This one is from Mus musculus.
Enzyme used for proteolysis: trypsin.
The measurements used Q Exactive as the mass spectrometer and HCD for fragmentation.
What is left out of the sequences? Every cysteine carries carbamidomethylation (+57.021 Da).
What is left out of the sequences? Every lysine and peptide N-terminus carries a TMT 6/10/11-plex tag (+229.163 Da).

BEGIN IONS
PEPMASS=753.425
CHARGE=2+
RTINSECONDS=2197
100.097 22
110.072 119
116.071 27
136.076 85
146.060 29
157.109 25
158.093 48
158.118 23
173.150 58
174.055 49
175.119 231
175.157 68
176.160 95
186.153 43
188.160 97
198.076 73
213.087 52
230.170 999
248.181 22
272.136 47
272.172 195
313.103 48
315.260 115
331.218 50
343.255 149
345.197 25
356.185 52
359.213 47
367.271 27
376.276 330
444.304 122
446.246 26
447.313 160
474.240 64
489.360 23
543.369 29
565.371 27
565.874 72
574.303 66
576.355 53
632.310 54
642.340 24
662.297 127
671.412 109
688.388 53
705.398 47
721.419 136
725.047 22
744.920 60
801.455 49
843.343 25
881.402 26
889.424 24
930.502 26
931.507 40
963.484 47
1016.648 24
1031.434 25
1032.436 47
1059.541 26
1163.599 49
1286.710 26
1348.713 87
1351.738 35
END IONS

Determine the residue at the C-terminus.
Lysine, K.

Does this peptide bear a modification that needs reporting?
No modifications to list.

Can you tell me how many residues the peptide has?
Length: 9 residues.

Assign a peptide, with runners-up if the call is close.
1. LTVEEEEAK (0.99)

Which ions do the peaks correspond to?
| m/z | ion |
|---|---|
| 230.170 | cleaved tag |
| 376.276 | y1 |
| 447.313 | y2 |
| 343.255 | b1 |
| 444.304 | b2 |
| 315.260 | a1 |
| 744.920 | precursor-NH3²⁺ |
| 576.355 | y3 |
| 1163.599 | y8 |
| 801.455 | b5 |
| 963.484 | y6 |
| 705.398 | y4 |
| 543.369 | b3 |
| 930.502 | b6 |
| 1059.541 | b7 |